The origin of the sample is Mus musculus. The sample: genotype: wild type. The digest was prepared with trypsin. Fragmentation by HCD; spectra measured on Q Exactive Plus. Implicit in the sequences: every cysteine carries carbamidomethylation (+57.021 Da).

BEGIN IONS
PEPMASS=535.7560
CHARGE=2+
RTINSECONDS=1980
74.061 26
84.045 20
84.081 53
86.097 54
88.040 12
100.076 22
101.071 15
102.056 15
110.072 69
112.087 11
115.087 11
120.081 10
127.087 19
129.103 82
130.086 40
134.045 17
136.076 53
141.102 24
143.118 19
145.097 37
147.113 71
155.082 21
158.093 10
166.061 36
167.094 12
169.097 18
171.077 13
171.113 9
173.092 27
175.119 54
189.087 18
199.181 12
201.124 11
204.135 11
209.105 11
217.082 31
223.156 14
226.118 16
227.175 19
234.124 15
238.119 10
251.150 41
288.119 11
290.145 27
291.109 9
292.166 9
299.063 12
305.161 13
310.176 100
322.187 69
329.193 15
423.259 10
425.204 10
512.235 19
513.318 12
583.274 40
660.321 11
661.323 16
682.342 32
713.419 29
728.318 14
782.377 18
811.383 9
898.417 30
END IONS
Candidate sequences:
* ATSEVASDYK - 0.99
Mods: none
Elemental formula: C45H71N11O19
Theoretical neutral mass: 1069.4928 Da
Precursor mass error: +4.4 ppm
Intensity explained: 44%
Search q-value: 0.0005
Measured neutral mass: 1069.497 Da
Explained peaks:
  310.176 y2
  129.103 y1-18
  147.113 y1
  84.081 imm(K-17)
  136.076 imm(Y)
  130.086 y1-17
  583.274 y5
  145.097 a2
  682.342 y6
  898.417 y8
  173.092 b2
  74.061 imm(T)
  155.082 b2-18
  84.045 imm(E-18)
  512.235 y4
  102.056 imm(E)
  88.040 imm(D)
  425.204 y3
  811.383 y7
  292.166 y2-18